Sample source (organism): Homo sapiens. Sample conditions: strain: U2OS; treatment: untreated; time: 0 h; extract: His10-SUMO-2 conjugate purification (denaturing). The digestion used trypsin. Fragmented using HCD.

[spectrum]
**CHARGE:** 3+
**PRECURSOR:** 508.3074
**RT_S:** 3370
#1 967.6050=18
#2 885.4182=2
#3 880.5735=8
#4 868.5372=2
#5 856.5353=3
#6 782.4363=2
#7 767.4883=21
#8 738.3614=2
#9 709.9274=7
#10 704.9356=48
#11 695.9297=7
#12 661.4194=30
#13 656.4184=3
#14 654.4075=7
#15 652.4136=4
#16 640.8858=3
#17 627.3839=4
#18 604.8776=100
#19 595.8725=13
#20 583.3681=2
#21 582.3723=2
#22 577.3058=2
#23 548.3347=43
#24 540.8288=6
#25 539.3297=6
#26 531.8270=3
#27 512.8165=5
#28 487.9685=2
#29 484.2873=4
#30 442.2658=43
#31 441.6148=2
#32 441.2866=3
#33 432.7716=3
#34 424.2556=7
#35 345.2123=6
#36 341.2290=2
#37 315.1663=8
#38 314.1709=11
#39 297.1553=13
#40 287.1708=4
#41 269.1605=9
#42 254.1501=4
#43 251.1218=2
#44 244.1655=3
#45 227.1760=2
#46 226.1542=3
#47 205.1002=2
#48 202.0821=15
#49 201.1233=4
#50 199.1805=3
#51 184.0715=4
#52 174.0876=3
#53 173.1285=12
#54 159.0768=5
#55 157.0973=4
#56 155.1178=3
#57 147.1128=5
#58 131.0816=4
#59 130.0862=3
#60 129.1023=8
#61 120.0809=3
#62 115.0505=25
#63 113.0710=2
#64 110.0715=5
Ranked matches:
  (+43.01)-ASILARLQGKPPTK (almost certain, 98%)
PTMs: carbamylation on the N-terminus | Molecular formula: C67H119N21O19 | Precursor mass error: +0.8 ppm | Bonds covered: 9 of 13
Identified fragments: y11^2 604.8776, y13^2 704.9356, y4 442.2658, y10^2 548.3347, y12^2 661.4194, b1 115.0505, b2 202.0821, b3-H2O 297.1553, y11-H2O^2 595.8725, int SI-CO 173.1285, b3 315.1663, y1-H2O 129.1023, y4-H2O 424.2556, y13-H2O^2 695.9297, y3 345.2123, y10-H2O^2 539.3297, y9^2 512.8165, y1 147.1128, y6 627.3839, a3 287.1708, int SI 201.1233, y12-H2O^2 652.4136, b2-H2O 184.0715, y1-NH3 130.0862, a2 174.0876, int KP 226.1542, int IL-CO 199.1805, int LAR 341.2290, int IL 227.1760